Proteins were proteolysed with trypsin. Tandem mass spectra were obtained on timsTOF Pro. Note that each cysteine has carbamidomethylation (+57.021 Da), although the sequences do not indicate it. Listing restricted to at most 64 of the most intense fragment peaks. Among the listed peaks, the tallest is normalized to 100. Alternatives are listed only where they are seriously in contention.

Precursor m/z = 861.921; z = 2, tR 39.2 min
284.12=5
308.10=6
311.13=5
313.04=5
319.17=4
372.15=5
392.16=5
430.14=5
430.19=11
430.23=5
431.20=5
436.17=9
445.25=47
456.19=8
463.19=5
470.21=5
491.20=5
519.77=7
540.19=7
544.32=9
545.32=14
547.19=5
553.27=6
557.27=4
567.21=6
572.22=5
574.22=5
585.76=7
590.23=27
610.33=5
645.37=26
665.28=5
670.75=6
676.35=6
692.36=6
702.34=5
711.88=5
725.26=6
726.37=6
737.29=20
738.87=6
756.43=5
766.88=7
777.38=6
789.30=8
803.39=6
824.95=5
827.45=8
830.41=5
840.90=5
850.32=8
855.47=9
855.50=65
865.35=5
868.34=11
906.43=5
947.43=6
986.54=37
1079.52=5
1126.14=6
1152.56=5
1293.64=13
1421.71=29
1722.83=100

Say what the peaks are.
| m/z | ion |
|---|---|
| 445.25 | y5 |
| 544.32 | y6 +V |
| 645.37 | y7 +T |
| 855.50 | y9 +PL |
| 986.54 | y10 +M |
| 1293.64 | y12 +CF |
| 1421.71 | y13 +Q |
| 430.19 | b4 |
| 590.23 | b5 +C |
| 737.29 | b6 +F |
| 868.34 | b7 +M |
| 702.34 | y13-H2O++ |
| 766.88 | y14-H2O++ |
| 284.12 | b3-H2O |
| 572.22 | b5-H2O |
| 850.32 | b7-H2O |
| 1722.83 | p |
| 436.17 | QCF internal |
| 567.21 | QCFM internal |

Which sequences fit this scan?
1. TAEQCFMPLTVGGGVR (99%)